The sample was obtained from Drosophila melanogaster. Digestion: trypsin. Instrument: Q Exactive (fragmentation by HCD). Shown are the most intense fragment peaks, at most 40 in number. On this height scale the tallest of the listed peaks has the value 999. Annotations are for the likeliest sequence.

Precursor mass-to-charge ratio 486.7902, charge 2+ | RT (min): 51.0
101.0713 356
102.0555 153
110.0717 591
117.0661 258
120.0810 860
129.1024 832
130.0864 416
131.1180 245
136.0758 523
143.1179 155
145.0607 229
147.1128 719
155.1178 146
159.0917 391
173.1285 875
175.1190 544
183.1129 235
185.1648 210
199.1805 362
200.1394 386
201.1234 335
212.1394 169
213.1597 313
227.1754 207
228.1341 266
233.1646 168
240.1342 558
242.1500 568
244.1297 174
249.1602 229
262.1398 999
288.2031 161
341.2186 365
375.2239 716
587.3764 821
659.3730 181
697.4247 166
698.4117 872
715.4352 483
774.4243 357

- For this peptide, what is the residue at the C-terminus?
  That is lysine (K).

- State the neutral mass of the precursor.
  971.566 Da, which is the difference m/z − 1.00728 multiplied by 2.

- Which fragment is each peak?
  101.0713,immonium Q
117.0661,a2
129.1024,y1-H2O
130.0864,y1-NH3
145.0607,b2
147.1128,y1
240.1342,b3-H2O
244.1297,y2-H2O
262.1398,y2
341.2186,int LQV
375.2239,y3
587.3764,y5
697.4247,y6-H2O
698.4117,y6-NH3
715.4352,y6

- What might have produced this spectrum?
  GSLQVLLDK
Estimated confidence: 0.99

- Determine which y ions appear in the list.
  y1, y2, y3, y5 and y6.

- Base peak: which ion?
  The identity of the m/z 262.1398 peak is y2: the last 2 residues (DK), charge 1+.